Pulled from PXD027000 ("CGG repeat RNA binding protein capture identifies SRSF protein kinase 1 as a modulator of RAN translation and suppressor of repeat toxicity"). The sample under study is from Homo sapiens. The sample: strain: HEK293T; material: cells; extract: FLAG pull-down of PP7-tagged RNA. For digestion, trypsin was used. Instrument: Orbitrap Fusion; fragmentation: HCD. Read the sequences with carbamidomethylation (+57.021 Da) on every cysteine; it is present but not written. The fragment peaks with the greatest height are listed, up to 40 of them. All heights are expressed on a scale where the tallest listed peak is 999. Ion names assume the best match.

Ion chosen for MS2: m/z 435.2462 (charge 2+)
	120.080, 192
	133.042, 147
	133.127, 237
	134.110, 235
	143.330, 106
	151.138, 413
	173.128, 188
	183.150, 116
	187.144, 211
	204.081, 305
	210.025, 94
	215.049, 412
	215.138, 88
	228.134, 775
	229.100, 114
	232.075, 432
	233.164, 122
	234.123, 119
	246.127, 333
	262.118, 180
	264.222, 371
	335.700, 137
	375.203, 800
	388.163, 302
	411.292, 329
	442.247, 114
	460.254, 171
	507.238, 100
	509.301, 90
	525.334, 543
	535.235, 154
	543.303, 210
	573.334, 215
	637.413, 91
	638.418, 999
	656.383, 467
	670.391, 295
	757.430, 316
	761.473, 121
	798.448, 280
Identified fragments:
* 151.14 = y1+ +K(+4)
* 264.22 = y2+ +L
* 411.29 = y3+ +F
* 525.33 = y4+ +N
* 638.42 = y5+ +L
* 798.45 = y6+ +C
* 232.08 = b2+ +AC
* 133.13 = y1-H2O+
* 134.11 = y1-NH3+
* 204.08 = a2+
* 375.20 = LNF internal
* 388.16 = CLN internal
* 535.24 = CLNF internal
* 120.08 = imm. F
* 133.04 = imm. C(cam)
ID: ACLNFLK(+4) (confidence 99%)
Modified residues: a SILAC label on K7 | Mass error: -0.0 ppm | Bonds covered: 6 of 6 | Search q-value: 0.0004 | Organism: Homo sapiens | Stretches of unproven order: none